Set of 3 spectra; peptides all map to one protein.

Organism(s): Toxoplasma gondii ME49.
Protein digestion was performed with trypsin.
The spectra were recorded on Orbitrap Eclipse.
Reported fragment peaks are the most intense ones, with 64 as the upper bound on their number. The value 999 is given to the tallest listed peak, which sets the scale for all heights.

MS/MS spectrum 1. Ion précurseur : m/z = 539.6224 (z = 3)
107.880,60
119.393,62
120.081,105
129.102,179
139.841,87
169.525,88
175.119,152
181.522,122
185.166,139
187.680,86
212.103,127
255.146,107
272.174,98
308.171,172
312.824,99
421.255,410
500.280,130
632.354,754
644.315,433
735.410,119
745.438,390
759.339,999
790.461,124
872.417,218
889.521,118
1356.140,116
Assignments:
m/z 175.119: y1 +R
m/z 272.174: y2 +P
m/z 644.315: y6
m/z 759.339: y7 +D
m/z 872.417: y8 +L
m/z 308.171: b3 +HGL
m/z 421.255: b4 +I
m/z 632.354: b6 +PN
m/z 745.438: b7 +L
m/z 255.146: y2-NH3
m/z 212.103: internal-PN
Ranked matches:
  HGLIPNLLDSGNNPR [almost certain]

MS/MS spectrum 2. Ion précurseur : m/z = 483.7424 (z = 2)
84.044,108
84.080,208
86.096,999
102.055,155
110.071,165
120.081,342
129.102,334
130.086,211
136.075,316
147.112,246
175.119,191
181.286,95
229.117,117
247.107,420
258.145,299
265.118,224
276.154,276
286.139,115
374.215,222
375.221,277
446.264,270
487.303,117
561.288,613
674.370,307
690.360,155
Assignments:
m/z 147.112: y1 +K
m/z 276.154: y2 +E
m/z 375.221: y3 +V
m/z 446.264: y4 +A
m/z 561.288: y5 +D
m/z 674.370: y6 +L
m/z 129.102: y1-H2O
m/z 130.086: y1-NH3
m/z 258.145: y2-H2O
m/z 102.055: a1
m/z 265.118: a2
m/z 229.117: internal-LD
m/z 286.139: internal-DAV
m/z 84.044: imm. E-H2O
m/z 84.080: imm. K-NH3
m/z 86.096: imm. L/I
m/z 136.075: imm. Y
Ranked matches:
  EYLDAVEK [almost certain]

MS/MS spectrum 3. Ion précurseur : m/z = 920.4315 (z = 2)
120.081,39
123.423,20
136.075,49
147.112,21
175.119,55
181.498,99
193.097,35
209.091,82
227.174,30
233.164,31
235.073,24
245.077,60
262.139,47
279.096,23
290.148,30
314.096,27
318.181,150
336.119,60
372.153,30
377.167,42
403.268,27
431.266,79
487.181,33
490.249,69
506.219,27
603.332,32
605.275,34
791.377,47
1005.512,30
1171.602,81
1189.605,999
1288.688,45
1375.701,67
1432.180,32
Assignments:
m/z 175.119: y1 +R
m/z 290.148: y2 +D
m/z 506.219: y4 +SE
m/z 791.377: y7 +SVV
m/z 1005.512: y9 +TL
m/z 1189.605: y11 +PS
m/z 1288.688: y12 +V
m/z 1375.701: y13 +S
m/z 336.119: b3 +GYD
m/z 1171.602: y11-H2O
m/z 193.097: a2
m/z 245.077: internal-DE
m/z 279.096: internal-YD
m/z 136.075: imm. Y
Ranked matches:
  GYDESVPSTLSVVSEDR [almost certain]

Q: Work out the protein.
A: Glycogen debranching enzyme (TGME49_226910, S8EXR5).